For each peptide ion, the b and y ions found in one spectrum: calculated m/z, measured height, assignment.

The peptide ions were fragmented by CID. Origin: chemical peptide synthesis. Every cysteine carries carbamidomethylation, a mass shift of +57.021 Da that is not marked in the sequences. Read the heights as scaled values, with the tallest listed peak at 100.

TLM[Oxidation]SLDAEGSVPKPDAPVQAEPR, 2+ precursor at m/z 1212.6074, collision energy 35
677.317	2	b6+
796.431	17	y7+
867.468	81	y8+
874.452	21	y17++
877.397	5	b8+
931.966	2	y18++
934.419	5	b9+
982.495	5	y9+
1021.451	5	b10+
1032.024	5	y20++
1079.548	50	y10+
1105.542	2	y21++
1120.519	5	b11+
1304.696	100	y12+
1403.764	10	y13+
1490.796	5	y14+
1547.818	19	y15+
1557.746	29	b15+
1676.860	2	y16+
1747.897	7	y17+

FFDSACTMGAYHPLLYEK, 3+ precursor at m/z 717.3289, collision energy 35
295.144	6	b2+
410.171	4	b3+
439.219	1	y3+
497.203	2	b4+
531.785	3	y8++
552.303	2	y4+
567.303	1	y9++
568.240	4	b5+
595.814	3	y10++
661.334	5	y11++
665.387	2	y5+
694.774	2	b12++
743.300	4	b13++
762.440	4	y6+
791.873	23	y13++
827.392	12	y14++
870.908	22	y15++
899.499	2	y7+
928.421	100	y16++
1002.437	8	b17++
1062.562	2	y8+
1190.620	1	y10+

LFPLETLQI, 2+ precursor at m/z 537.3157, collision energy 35
260.160	11	y2+
261.160	12	b2+
358.213	2	b3+
373.245	45	y3+
471.297	4	b4+
474.292	87	y4+
600.339	100	b5+
603.335	14	y5+
701.387	43	b6+
813.472	17	y7+
814.471	29	b7+
942.529	30	b8+
960.540	1	y8+

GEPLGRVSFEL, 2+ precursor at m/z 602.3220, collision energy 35
261.145	1	y2+
397.208	1	b4+
408.213	2	y3+
454.230	1	b5+
472.253	1	b9++
495.245	2	y4+
509.290	100	y9++
536.775	22	b10++
573.811	2	y10++
594.313	8	y5+
610.331	1	b6+
709.399	3	b7+
796.431	4	b8+
807.436	5	y7+
943.500	4	b9+
1017.573	5	y9+

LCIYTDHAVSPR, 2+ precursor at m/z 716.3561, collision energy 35
272.172	14	y2+
274.122	36	b2+
333.688	2	y6++
359.204	64	y3+
387.206	24	b3+
391.201	2	y7++
441.725	5	y8++
458.272	26	y4+
523.257	23	y9++
529.309	36	y5+
550.269	5	b4+
579.799	72	y10++
580.774	7	b10++
629.300	1	b11++
651.317	8	b5+
659.814	48	y11++
666.368	57	y6+
766.344	6	b6+
781.395	39	y7+
882.443	74	y8+
903.403	17	b7+
974.440	22	b8+
1045.506	100	y9+
1073.508	63	b9+
1158.590	52	y10+
1160.541	26	b10+
1257.593	1	b11+

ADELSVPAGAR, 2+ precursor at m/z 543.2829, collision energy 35
187.071	3	b2+
303.178	2	y3+
316.114	8	b3+
374.215	1	y4+
385.730	1	y8++
429.198	21	b4+
450.251	7	y9++
471.267	100	y5+
516.230	12	b5+
570.336	25	y6+
615.298	37	b6+
657.368	51	y7+
770.452	10	y8+
899.495	1	y9+